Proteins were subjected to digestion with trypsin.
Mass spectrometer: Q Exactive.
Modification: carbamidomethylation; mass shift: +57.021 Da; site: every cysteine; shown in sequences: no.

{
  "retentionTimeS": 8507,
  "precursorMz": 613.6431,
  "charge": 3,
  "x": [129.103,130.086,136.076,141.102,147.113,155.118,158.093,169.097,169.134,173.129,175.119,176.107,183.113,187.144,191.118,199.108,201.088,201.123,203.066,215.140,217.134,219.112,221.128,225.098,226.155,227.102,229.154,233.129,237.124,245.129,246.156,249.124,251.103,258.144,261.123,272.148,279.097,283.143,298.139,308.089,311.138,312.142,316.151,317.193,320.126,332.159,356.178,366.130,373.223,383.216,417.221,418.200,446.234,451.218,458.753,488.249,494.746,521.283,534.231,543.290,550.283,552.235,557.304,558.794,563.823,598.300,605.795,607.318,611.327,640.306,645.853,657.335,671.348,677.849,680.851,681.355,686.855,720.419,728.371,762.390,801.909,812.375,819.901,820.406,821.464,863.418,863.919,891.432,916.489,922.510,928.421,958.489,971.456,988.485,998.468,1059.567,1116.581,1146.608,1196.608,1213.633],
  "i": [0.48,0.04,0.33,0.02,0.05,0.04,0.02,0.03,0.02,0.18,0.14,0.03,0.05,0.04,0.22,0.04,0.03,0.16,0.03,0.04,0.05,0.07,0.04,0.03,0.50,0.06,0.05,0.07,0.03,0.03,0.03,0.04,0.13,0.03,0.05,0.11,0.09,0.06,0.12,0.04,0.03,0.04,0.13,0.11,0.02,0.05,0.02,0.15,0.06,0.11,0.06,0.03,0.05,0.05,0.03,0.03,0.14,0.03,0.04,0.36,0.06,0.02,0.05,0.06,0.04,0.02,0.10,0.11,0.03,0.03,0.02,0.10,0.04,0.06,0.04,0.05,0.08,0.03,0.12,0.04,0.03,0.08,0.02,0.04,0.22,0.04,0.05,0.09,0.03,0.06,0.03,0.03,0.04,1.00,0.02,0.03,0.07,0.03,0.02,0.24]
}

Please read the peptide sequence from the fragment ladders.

Neutral mass 1837.907 Da (precursor m/z 613.6431, 3+).

y ions, from the C-terminus, starting at water plus a proton (19.018):
y1 175.119: +156.101 = R
y2 246.156: +71.037 = A
y3 317.193: +71.037 = A
y4 446.234: +129.041 = E
y5 543.290: +97.056 = P
y6 657.335: +114.045 = N
y7 728.371: +71.036 = A
y8 891.432: +163.061 = Y
y9 988.485: +97.053 = P
y10 1116.581: +128.096 = K
y11 1213.633: +97.052 = P
Between the last y ion and the whole peptide (MH+): 625.28 = an open gap

b series | from N-terminus | start H+ (1.007):
b2 201.123: +200.116 = maybe L/I + S, or T + V; order not shown
b3 316.151: +115.028 = D

Across the two ladders, b 316.151 to the complement of y 1213.633: 310.14 = maybe F + Y; order not shown

Putting the steps together: (200.116 Da)D(310.14 Da)PKPYANPEAAR. This is not a full sequence.

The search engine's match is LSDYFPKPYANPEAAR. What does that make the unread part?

LS accounts for the 200.116 gap (calc. 200.116).
YF accounts for the 310.14 gap (calc. 310.132).
Calculated mass 1837.900 Da; observed 1837.907 Da.

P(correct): 99%
Identified fragments:
ion	m/z
y1+	175.119
y2+	246.156
y3+	317.193
y4+	446.234
y5+	543.290
y5++	272.148
y6+	657.335
y7+	728.371
y8+	891.432
y9+	988.485
y9++	494.746
y10+	1116.581
y10++	558.794
y11+	1213.633
y11++	607.318
y12++	680.851
y13++	762.390
y14++	819.901
y15++	863.418
b2+	201.123
b3+	316.151
y1-NH3+	158.093
y6-NH3+	640.306
y7-NH3++	356.178
y9-NH3+	971.456
y10-NH3++	550.283
y11-NH3+	1196.608
b2-H2O+	183.113
b3-H2O+	298.139
a2+	173.129
int PE-CO	199.108
int EA	201.088
int SD	203.066
int FP-CO	217.134
int PK	226.155
int PE	227.102
int PY-CO	233.129
int FP	245.129
int DY-CO	251.103
int PY	261.123
int DY	279.097
int ANP	283.143
int YF	311.138
int PYA	332.159
int SDY	366.130
int FPK	373.223
int PKPYAN	671.348
imm Y	136.076
y12++ M+1	681.355
y14++ M+1	820.406
y15++ M+1	863.919